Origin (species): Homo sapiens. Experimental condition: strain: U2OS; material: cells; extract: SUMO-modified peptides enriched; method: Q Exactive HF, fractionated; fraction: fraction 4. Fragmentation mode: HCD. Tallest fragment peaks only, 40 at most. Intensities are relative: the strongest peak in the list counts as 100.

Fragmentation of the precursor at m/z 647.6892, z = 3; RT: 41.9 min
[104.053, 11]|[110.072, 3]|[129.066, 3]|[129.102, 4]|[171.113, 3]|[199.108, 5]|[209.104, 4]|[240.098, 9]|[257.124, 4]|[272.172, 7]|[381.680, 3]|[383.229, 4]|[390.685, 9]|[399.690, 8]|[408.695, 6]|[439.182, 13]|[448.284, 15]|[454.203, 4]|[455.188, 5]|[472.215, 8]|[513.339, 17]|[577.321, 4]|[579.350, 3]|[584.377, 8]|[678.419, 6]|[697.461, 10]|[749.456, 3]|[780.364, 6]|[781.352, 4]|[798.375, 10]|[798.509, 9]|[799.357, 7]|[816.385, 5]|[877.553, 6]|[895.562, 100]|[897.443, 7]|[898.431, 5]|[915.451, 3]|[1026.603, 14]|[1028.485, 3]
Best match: Q[Deamidated]EGRESKVMPTLAPVVAK
Assignment confidence: likely
Also possible: QEGR[Deamidated]ESKVMPTLAPVVAK (unlikely)
Same sequence; the site is what is uncertain.
Taxon: Homo sapiens
Identified fragments, taking the likeliest candidate: Imm-M 104.05, y1-H2O 129.10, internal-VA 171.11, internal-PT 199.11, internal-PTLA 383.23, b7-H2O++ 399.69, b7++ 408.70, y9++ 448.28, b4-H2O 454.20, b4-NH3 455.19, b4 472.22, y5 513.34, internal-PTLAPV 579.35, y6 584.38, y7 697.46, b7-H2O 798.38, y8 798.51, b7-NH3 799.36, b7 816.39, y9-H2O 877.55, y9 895.56, b8-H2O 897.44, b8-NH3 898.43, b8 915.45, y10 1026.60, b9-H2O 1028.49